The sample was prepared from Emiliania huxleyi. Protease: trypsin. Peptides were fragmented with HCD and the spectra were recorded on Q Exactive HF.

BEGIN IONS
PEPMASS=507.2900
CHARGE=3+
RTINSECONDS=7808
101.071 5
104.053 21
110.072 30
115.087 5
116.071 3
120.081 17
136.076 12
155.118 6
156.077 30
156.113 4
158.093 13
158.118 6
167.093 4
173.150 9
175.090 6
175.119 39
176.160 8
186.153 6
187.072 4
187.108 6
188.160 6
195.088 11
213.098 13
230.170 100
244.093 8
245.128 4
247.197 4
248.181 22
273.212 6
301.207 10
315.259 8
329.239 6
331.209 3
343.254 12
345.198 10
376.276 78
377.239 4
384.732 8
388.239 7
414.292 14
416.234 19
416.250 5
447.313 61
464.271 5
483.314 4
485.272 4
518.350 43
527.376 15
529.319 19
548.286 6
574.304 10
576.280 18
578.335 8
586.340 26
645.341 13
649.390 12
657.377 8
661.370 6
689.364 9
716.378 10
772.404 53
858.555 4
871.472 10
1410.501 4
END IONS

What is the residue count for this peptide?
The peptide has 11 residues.

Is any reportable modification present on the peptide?
Yes, it is modified: a TMT 6/10/11-plex tag on the N-terminus and a TMT 6/10/11-plex tag on K11.

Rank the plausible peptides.
  (tmt)-DALGADVMAAK(tmt) | high, 99%

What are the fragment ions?
Imm-M	104.053
intact tag	230.170
int(GAD)	244.093
b1	345.198
y1	376.276
a2	388.239
b2	416.234
y2	447.313
y3	518.350
b3	529.319
b4	586.340
y4	649.390
b5	657.377
b6	772.404
b7	871.472

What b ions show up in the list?
b1, b2, b3, b4, b5, b6 and b7.